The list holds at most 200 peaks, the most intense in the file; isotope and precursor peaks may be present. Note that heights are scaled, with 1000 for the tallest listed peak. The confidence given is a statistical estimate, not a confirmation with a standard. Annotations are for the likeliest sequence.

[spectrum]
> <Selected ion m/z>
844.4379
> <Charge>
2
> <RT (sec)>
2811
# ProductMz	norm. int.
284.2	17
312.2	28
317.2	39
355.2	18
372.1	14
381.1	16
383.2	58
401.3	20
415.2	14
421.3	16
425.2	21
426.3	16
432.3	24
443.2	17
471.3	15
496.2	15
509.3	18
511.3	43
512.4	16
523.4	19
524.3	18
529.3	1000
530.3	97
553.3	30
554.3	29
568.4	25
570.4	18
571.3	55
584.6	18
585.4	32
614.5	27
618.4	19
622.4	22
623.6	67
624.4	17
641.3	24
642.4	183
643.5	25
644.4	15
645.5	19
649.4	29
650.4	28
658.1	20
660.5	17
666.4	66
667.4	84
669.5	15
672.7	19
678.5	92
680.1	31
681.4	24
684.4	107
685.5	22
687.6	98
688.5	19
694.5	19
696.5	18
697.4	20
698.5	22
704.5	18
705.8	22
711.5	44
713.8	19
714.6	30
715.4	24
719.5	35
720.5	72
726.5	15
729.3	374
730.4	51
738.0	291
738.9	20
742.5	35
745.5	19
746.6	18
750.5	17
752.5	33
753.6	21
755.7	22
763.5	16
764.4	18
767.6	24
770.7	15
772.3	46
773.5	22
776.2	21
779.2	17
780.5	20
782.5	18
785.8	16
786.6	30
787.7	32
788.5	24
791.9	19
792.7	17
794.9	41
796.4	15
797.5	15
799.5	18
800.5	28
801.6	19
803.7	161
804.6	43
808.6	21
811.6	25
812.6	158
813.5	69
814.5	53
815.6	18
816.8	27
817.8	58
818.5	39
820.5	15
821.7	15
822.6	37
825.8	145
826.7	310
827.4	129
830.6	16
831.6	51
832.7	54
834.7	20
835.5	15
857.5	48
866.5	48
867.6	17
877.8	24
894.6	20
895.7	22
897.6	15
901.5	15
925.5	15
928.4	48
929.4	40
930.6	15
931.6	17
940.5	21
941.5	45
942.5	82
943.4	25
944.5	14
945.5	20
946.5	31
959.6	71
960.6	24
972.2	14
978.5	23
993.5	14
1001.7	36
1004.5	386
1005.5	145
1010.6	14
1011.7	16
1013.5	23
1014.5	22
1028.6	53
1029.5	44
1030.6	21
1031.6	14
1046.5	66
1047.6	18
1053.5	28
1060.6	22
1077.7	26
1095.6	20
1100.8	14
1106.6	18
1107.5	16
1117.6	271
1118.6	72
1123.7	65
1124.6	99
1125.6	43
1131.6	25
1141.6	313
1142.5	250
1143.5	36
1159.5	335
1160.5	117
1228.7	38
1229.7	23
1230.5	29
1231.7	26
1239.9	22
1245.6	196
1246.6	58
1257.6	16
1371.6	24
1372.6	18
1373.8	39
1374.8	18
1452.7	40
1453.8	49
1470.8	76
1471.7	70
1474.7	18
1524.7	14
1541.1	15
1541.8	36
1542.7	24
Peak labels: y3 = 317.2, y4 = 432.3, y5 = 529.3, y6 = 642.4, y7 = 729.3, y8 = 857.5, y9 = 1004.5, y10 = 1117.6, y11 = 1245.6, y12 = 1373.8, y12 2+ = 687.6, y13 2+ = 738.0, b5 = 571.3, b6 = 684.4, b8 = 959.6, b9 = 1046.5, b10 = 1159.5, b12 = 1371.6, b13 = 1470.8, b14 = 1541.8, y5-H2O = 511.3, y12-H2O 2+ = 678.5, b4-H2O = 425.2, b5-H2O = 553.3, b6-H2O = 666.4, b6-NH3 = 667.4, b8-H2O = 941.5, b8-NH3 = 942.5, b10-H2O = 1141.6, b13-H2O = 1452.7, b13-NH3 = 1453.8, y5-H2O 13C = 512.4, y5 13C = 530.3, y6 13C = 643.5, b6 13C = 685.5, y7 13C = 730.4, b8-NH3 13C = 943.4, b8 13C = 960.6, y9 13C = 1005.5, b9 13C = 1047.6, y10 13C = 1118.6, b10 13C = 1160.5, y11 13C = 1246.6, b12 13C = 1372.6, y12 13C = 1374.8, b13 13C = 1471.7, b14 13C = 1542.7
Peptide candidates:
  VNTQQIM(+15.99)QSLPDVAK (99%)
Mods: oxidation on M7 | Chemical formula: C71H122N20O25S | Monoisotopic mass: 1686.8611 Da | Precursor mass error: +0.1 ppm | Bond coverage: 13 of 14 | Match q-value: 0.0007

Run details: Digestion protease: trypsin. The peptide ions were fragmented by CID; the mass spectrometer was LTQ Orbitrap Velos. Fragment masses are of low resolution, good to about 0.5 m/z.